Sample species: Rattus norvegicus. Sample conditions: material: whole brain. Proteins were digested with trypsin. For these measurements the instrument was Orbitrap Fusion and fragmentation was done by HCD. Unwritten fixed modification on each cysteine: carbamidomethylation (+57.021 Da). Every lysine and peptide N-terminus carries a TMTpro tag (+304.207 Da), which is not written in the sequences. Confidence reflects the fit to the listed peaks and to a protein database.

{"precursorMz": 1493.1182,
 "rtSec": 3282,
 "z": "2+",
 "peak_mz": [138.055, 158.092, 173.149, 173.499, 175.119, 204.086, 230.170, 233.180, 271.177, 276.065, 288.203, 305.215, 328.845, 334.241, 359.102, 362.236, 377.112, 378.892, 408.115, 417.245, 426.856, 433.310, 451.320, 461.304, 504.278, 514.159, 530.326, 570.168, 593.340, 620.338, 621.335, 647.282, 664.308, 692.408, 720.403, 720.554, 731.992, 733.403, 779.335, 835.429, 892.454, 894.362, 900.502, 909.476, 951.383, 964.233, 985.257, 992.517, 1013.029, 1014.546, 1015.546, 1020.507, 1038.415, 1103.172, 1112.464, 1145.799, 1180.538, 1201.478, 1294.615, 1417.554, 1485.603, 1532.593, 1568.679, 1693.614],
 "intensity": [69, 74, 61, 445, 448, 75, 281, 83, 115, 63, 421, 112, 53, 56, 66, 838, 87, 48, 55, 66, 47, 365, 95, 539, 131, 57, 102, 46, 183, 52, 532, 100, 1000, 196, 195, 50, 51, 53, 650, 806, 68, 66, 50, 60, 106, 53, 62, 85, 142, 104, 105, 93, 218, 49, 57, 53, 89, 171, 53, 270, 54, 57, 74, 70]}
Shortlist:
  GVCVDGQCICDSEYSGDDCSELR, probability 0.99
Precursor error: +0.0 ppm
Matched intensity: 76%
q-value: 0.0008
Source protein: Tenascin-R (Tnr, Q05546)
Taxon: Rattus norvegicus
Measured neutral mass: 2984.222 Da
Annotated peaks:
- 158.092: y1-NH3
- 175.119: y1
- 271.177: y2-NH3
- 276.065: internal CD
- 288.203: y2
- 305.215: intact tag
- 334.241: a1
- 359.102: internal CSE-H2O
- 362.236: b1
- 377.112: internal CSE
- 417.245: y3
- 433.310: a2
- 461.304: b2
- 504.278: y4
- 593.340: a3
- 621.335: b3
- 647.282: y5-NH3
- 664.308: y5
- 692.408: a4
- 720.403: b4
- 779.335: y6
- 835.429: b5
- 892.454: b6
- 894.362: y7
- 951.383: y8
- 992.517: a7
- 1020.507: b7
- 1038.415: y9
- 1180.538: b8
- 1201.478: y10
- 1417.554: y12
- 1532.593: y13
- 1568.679: b11